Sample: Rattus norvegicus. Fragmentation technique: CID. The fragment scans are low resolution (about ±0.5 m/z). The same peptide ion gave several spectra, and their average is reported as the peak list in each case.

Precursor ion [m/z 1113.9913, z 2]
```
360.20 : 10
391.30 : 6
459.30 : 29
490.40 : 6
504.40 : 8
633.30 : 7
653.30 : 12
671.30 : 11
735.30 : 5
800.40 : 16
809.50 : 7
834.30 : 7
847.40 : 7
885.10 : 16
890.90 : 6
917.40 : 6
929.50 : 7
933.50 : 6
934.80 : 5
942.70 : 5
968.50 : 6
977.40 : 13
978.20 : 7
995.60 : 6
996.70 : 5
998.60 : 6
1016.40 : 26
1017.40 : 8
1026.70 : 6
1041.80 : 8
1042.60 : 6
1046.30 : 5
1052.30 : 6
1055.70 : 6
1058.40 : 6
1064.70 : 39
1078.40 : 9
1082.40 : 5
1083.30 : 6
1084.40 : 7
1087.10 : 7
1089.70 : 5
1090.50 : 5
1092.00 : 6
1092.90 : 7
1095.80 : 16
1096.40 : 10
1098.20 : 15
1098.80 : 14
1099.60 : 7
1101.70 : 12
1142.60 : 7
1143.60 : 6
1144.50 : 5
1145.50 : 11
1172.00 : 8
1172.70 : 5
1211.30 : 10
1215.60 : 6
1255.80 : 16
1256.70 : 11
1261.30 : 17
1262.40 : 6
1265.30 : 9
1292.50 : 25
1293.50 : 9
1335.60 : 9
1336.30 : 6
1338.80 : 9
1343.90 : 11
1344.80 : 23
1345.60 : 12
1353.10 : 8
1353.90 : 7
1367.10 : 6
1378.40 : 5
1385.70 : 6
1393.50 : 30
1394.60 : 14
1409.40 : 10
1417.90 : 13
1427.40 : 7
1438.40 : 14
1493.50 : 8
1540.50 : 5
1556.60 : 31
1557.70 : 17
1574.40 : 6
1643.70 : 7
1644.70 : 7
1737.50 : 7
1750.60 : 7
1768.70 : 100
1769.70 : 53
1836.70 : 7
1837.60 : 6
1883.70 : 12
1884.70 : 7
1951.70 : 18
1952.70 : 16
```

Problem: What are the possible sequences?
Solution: VPFDPDYTFESEFYVDEK (99%)

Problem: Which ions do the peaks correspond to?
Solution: 459.30 = b4; 653.30 = y5; 671.30 = b6; 800.40 = y6; 834.30 = b7; 885.10 = y14(2+); 917.40 = b8-H2O; 929.50 = y7; 1016.40 = y8; 1017.40 = y8 M+1; 1064.70 = y17(2+); 1082.40 = b9; 1145.50 = y9; 1292.50 = y10; 1293.50 = y10 M+1; 1393.50 = y11; 1394.60 = y11 M+1; 1427.40 = b12; 1556.60 = y12; 1557.70 = y12 M+1; 1750.60 = y14-H2O; 1768.70 = y14; 1769.70 = y14 M+1; 1836.70 = b15; 1837.60 = b15 M+1; 1883.70 = y15; 1884.70 = y15 M+1; 1951.70 = b16; 1952.70 = b16 M+1

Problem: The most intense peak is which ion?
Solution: For m/z 1768.70, the assignment is y14: the last 14 residues (PDYTFESEFYVDEK), charge 1+.

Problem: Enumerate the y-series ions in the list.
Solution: y5, y6, y7, y8, y9, y10, y11, y12, y14, y15 and y17.